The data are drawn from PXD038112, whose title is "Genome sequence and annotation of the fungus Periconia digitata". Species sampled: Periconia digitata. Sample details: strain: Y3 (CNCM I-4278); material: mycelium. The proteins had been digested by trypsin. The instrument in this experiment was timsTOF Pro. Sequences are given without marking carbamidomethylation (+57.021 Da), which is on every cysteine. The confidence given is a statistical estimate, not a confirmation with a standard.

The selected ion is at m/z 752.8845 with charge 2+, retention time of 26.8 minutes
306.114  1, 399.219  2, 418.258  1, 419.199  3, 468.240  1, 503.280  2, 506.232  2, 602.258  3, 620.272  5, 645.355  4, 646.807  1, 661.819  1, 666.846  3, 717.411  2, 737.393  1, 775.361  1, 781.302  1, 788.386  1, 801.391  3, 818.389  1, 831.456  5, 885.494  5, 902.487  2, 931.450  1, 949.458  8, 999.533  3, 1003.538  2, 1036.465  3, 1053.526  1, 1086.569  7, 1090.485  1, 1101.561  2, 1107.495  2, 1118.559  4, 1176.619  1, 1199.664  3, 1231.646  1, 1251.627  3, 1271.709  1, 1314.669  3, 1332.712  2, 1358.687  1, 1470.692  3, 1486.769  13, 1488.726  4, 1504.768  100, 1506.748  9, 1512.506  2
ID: TATLDTANGELASLK
Probability: 0.90
PTMs: none | Elemental formula: C63H109N17O25 | Monoisotopic mass: 1503.7781 Da | Error: -15.7 ppm | Intensity explained: 12% | Backbone bonds with an ion: 9 of 14 | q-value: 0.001
Peak labels:
mz,ion
418.258,y4
717.411,y7
831.456,y8
902.487,y9
1003.538,y10
1118.559,y11
1231.646,y12
1332.712,y13
666.846,y13²⁺
788.386,b8
1358.687,b14
1101.561,y11-NH3
1314.669,y13-H2O
Further peaks fit a co-eluting peptide: DVALASMEGEGVAEK [z=2] - b4 399.219, y5 503.280, y8 818.389, y11 1107.495